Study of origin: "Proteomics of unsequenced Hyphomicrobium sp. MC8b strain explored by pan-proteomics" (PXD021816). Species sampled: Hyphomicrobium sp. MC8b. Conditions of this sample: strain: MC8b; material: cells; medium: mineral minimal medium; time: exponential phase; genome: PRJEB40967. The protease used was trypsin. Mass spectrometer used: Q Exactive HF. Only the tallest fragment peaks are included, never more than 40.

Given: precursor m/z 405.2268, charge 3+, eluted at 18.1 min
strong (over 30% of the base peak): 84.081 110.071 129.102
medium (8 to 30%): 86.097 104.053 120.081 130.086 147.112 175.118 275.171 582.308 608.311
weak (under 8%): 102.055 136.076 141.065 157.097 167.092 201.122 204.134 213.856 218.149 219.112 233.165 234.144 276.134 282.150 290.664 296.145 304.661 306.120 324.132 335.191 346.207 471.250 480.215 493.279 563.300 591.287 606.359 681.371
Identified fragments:
84.081	immonium K-17
86.097	immonium L/I
102.055	immonium E
110.071	immonium H
120.081	immonium F
129.102	y1-18
130.086	y1-17
147.112	y1
201.122	y2-17
218.149	y2
275.171	y3
276.134	int. FAG
296.145	b6-17^2
304.661	b6^2
306.120	int. EGH-18
324.132	int. EGH
346.207	y4
471.250	b5
493.279	y5
591.287	b6-17
606.359	y6
608.311	b6
Top hit: KGVEGHLFAGAK (prob. 99%)
Calculated mass: 1212.6615 Da
Mass error: -2.4 ppm
Explained intensity: 80%
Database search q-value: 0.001